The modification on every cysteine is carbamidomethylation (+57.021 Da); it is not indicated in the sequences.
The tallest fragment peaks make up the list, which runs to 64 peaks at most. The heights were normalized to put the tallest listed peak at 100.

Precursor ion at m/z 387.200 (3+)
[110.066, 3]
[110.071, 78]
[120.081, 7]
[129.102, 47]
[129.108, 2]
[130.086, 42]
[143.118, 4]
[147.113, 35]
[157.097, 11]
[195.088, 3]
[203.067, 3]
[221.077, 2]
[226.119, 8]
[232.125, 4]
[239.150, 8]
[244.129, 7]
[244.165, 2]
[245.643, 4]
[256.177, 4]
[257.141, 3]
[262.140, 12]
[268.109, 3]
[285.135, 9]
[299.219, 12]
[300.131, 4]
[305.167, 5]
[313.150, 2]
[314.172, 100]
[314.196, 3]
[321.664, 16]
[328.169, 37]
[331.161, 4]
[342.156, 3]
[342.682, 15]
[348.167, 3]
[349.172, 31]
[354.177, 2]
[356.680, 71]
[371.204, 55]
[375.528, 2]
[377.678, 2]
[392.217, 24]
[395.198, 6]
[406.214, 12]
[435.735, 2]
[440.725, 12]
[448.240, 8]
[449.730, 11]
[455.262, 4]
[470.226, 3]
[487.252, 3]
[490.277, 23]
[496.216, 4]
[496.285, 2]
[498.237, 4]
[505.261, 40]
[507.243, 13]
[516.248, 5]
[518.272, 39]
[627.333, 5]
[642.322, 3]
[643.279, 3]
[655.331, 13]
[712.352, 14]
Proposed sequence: VRDFHGVSDK
Reliability: confident, 99%
Next best: none
Mods: none | Formula: C50H78N16O16 | Calculated mass: 1158.5782 Da | Bond coverage: 8 of 9 | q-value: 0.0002 | Order not shown by the fragments: V1-R2
Peak assignments: 110.071: immonium H, 120.081: b2-NH3 2+, 129.102: y1-H2O, 130.086: y1-NH3, 147.113: y1, 157.097: GV internal, 195.088: HG internal, 203.067: SD internal, 239.150: b2-NH3, 244.129: y2-H2O, 256.177: b2, 257.141: FH-CO internal, 262.140: y2, 285.135: FH internal, 313.150: y6-NH3 2+, 321.664: y6 2+, 328.169: b5 2+, 331.161: y3-H2O, 342.156: FHG internal, 348.167: b6-NH3 2+, 349.172: y3, 354.177: b3-NH3, 356.680: b6 2+, 371.204: b3, 395.198: y7 2+, 406.214: b7 2+, 440.725: b8-H2O 2+, 448.240: y4, 449.730: b8 2+, 487.252: y5-H2O, 490.277: a4, 498.237: b9-H2O 2+, 505.261: y5, 507.243: b9 2+, 518.272: b4, 627.333: a5, 642.322: y6, 655.331: b5, 712.352: b6

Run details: The proteins were cleaved with trypsin. The instrument in this experiment was Orbitrap Exploris 480; ions were fragmented by HCD.